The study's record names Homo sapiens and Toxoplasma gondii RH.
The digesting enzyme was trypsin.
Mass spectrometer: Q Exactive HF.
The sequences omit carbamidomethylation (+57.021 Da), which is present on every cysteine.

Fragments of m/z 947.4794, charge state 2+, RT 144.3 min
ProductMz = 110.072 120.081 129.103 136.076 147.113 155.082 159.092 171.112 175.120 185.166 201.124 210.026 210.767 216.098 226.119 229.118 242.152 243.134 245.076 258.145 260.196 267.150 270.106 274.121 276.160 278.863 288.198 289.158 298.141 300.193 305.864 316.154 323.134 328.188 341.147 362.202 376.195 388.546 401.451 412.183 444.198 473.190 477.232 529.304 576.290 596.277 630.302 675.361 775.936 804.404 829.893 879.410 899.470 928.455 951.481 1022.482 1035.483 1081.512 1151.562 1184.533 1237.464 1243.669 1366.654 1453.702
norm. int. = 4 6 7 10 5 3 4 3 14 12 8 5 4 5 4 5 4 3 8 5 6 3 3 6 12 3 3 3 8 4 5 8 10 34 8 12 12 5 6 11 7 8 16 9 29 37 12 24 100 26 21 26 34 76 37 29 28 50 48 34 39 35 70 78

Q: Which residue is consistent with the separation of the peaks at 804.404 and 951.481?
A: Measured gap 147.077 versus residue mass 147.068: a match to phenylalanine (F).

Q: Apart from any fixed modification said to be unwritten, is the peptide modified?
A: Negative.

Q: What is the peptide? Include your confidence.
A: LVDLSSQAEFEVVDSQK - confident

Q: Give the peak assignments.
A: 1453.702 y13, 1366.654 y12, 1151.562 y10, 951.481 y8, 328.188 b3, 576.290 y5, 804.404 y7, 675.361 y6, 477.232 y4, 362.202 y3, 185.166 a2, 298.141 int. DLS-H2O, 316.154 int. DLS, 129.103 y1-H2O, 120.081 immonium F, 258.145 y2-NH3, 147.113 y1, 300.193 a3